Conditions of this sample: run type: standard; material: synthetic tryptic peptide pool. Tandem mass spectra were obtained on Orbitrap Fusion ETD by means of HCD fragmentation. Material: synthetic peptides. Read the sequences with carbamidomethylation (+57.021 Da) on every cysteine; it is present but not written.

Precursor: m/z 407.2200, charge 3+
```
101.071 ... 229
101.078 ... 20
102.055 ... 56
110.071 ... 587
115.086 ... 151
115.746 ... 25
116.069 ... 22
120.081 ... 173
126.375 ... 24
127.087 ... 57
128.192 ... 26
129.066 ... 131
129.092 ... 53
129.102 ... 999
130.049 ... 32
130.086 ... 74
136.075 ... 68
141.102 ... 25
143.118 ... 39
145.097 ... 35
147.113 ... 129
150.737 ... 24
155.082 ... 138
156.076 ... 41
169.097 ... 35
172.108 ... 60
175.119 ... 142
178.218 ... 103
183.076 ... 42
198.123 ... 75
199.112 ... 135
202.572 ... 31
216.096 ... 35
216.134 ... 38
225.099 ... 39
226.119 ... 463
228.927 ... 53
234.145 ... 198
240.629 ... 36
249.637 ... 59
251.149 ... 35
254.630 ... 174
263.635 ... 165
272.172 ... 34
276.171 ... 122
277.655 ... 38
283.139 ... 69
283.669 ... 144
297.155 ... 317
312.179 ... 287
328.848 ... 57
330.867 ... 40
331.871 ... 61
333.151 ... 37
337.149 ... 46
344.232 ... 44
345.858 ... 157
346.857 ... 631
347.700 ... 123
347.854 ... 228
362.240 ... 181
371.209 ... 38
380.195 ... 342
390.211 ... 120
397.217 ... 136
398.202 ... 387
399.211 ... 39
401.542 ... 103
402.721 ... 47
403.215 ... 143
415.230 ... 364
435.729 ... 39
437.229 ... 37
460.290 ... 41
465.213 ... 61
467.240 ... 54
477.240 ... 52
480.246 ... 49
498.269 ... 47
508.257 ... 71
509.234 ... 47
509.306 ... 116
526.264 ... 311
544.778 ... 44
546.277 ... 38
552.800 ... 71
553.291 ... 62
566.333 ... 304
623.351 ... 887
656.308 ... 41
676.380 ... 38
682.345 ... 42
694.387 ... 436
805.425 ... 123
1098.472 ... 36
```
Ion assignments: 147.11 is y(1); 234.15 is y(2); 362.24 is y(3); 509.31 is y(4); 566.33 is y(5); 283.67 is y(5)²⁺; 623.35 is y(6); 312.18 is y(6)²⁺; 694.39 is y(7); 347.70 is y(7)²⁺; 226.12 is b(2); 297.16 is b(3); 398.20 is b(4); 526.26 is b(5); 129.10 is y(1)-H2O; 130.09 is y(1)-NH3; 216.13 is y(2)-H2O; 344.23 is y(3)-H2O; 676.38 is y(7)-H2O; 805.43 is y(8)-NH3; 402.72 is y(8)-H2O²⁺; 403.22 is y(8)-NH3²⁺; 553.29 is y(11)-NH3²⁺; 380.20 is b(4)-H2O; 508.26 is b(5)-H2O; 509.23 is b(5)-NH3; 198.12 is a(2); 498.27 is a(5); 401.54 is prec-NH3³⁺; 129.07 is internal-AG; 276.17 is internal-FK; 333.15 is internal-AGGF; 390.21 is internal-GGFK; 101.07 is immonium Q; 120.08 is immonium F; 399.21 is b(4)+i
Peptide call: PQATQAGGFKSK
Probability correct: 99%
PTMs: none
Chemical formula: C53H86N16O17
Precursor error: +2.0 ppm
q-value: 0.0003